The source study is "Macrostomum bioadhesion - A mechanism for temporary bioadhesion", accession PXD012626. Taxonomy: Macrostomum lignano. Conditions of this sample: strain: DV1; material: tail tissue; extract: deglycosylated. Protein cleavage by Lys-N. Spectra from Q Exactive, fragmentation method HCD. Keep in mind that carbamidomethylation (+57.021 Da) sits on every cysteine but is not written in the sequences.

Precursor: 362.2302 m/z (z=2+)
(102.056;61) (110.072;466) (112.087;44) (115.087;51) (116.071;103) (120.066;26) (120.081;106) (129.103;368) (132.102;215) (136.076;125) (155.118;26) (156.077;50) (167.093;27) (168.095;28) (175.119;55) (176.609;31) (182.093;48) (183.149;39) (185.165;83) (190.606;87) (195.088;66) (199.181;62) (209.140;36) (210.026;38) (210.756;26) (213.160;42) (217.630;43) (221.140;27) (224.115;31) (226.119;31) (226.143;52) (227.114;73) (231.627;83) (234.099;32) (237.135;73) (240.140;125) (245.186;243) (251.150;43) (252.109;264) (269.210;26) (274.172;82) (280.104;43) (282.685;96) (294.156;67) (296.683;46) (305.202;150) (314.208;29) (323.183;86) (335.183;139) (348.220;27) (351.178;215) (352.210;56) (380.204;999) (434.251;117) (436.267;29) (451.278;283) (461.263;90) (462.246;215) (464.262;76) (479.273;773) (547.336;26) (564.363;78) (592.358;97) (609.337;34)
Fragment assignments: 132.102 [y1], 245.186 [y2], 380.204 [b4], 190.606 [b4^2+], 479.273 [b5], 240.140 [b5^2+], 592.358 [b6], 296.683 [b6^2+], 226.119 [b3-NH3], 182.093 [b4-NH3^2+], 461.263 [b5-H2O], 462.246 [b5-NH3], 231.627 [b5-NH3^2+], 352.210 [a4], 451.278 [a5], 564.363 [a6], 167.093 [int(GH-CO)], 185.165 [int(VL-CO)], 195.088 [int(GH)], 209.140 [int(HV-CO)], 213.160 [int(VL)], 237.135 [int(HV)], 252.109 [int(GGH)], 294.156 [int(GHV)], 351.178 [int(GGHV)], 110.072 [imm(H)]
Suggested sequence: KGGHVLI
Est. probability: 0.90
PTMs: none
Chemical formula: C33H58N10O8
Explained intensity: 66%
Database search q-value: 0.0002
Organism: Macrostomum lignano
Neutral mass: 722.446 Da
Residues the ladder does not order: K1-H4